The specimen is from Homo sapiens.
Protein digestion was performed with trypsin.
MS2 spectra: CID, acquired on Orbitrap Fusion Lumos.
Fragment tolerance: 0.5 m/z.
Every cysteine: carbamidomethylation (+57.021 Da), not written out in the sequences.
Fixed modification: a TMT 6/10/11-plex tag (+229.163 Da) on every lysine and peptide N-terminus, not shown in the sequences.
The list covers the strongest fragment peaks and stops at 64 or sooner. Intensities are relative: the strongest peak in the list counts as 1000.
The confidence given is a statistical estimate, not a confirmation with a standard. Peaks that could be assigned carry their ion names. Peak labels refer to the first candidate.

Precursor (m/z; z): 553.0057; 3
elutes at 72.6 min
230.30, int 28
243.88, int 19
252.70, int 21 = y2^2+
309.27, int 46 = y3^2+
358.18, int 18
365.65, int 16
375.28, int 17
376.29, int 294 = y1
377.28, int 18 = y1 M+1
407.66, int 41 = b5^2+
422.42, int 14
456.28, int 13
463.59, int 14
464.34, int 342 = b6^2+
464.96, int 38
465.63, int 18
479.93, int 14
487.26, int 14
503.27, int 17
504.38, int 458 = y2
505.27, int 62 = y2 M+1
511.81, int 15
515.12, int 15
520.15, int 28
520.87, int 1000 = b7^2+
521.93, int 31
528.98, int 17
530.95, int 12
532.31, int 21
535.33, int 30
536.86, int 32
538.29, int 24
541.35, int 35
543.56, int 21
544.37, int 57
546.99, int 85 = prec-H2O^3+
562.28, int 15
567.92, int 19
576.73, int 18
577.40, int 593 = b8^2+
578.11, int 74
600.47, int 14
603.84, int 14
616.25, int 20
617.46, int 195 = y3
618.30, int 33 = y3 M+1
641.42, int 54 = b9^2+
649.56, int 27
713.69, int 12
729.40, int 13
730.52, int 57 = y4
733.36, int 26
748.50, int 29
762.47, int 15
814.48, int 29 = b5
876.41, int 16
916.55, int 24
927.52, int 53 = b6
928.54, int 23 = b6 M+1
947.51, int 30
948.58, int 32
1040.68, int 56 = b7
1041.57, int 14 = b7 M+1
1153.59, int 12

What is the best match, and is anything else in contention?
AQQEQLLLQK, probability 99%